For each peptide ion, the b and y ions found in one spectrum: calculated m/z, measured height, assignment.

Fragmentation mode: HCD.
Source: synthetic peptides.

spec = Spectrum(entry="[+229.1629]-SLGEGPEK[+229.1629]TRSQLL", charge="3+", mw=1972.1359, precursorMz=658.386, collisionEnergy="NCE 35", mzs=[132.102,245.186,317.202,430.286,487.308,537.845,616.350,628.866,650.893,673.372,679.404,717.425,743.925,772.436,800.957,828.978], intensities=[11,12,32,24,24,23,63,41,16,39,100,14,9,32,13,22], assignment=["y1","y2","b1","b2","b3","y7^2+","b4","b8^2+","y9^2+","b5","y10^2+","y6","y11^2+","y12^2+","b11^2+","y13^2+"])

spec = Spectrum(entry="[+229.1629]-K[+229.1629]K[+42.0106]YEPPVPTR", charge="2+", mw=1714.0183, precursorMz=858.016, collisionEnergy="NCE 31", mzs=[175.119,373.219,569.341,573.850,587.428,622.376,666.393,671.910,757.534,770.961,795.436,920.597,958.499,1049.640,1128.605,1146.692,1342.813,1540.914], intensities=[10,12,2,10,13,4,100,19,6,3,5,8,4,67,7,1,10,3], assignment=["y1","y3","y5","b5^2+","b1","b6^2+","y6","b7^2+","b2","b9^2+","y7","b3","y8","b4","y9","b5","b7","b9"])

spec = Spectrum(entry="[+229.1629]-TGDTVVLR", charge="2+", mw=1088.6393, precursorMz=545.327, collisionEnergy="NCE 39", mzs=[175.119,288.203,331.218,387.271,388.239,486.340,503.266,587.388,604.314,703.382,759.436,802.451,915.535], intensities=[100,10,11,6,3,5,66,74,51,76,15,48,16], assignment=["y1","y2","b1","y3","b2","y4","b3","y5","b4","b5","y7","b6","b7"])

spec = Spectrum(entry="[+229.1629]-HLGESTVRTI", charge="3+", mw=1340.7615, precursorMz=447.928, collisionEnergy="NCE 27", mzs=[132.102,184.118,240.660,269.171,295.187,333.692,338.703,367.229,377.208,389.251,480.313,488.319,537.335,589.367,666.377,676.399,805.441,862.463], intensities=[9,9,15,52,5,73,5,100,34,17,24,41,18,38,16,71,22,32], assignment=["y1","b1^2+","b2^2+","b3^2+","y5^2+","b4^2+","y6^2+","b1","b5^2+","y3","b2","y4","b3","y5","b4","y6","y7","y8"])

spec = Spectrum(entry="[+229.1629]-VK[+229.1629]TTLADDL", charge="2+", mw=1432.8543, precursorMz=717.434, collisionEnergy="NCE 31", mzs=[132.102,247.129,329.239,362.156,433.193,444.800,501.342,536.860,594.374,651.887,686.497,888.592,1001.676,1072.713,1105.630,1187.740], intensities=[2,4,7,1,1,17,29,26,84,100,1,2,1,2,3,1], assignment=["y1","y2","b1","y3","y4","b4^2+","b5^2+","b6^2+","b7^2+","b8^2+","b2","b4","b5","b6","y8","b7"])

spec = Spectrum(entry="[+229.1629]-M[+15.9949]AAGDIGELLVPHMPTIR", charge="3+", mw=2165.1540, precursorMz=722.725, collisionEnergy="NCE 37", mzs=[175.119,288.203,377.206,377.705,426.231,448.243,486.303,519.280,576.301,617.344,691.328,754.403,804.412,851.456,861.434,950.524,990.476,1063.608,1103.560,1176.692,1216.645,1315.713,1362.756], intensities=[9,1,2,12,20,2,22,4,1,18,29,10,17,100,14,15,50,9,17,2,5,2,2], assignment=["y1","y2","b1","y6^2+","y7^2+","b2","y4","b3","b4","y5","b5","y6","b6","y7","b7","y8","b8","y9","b9","y10","b10","b11","y12"])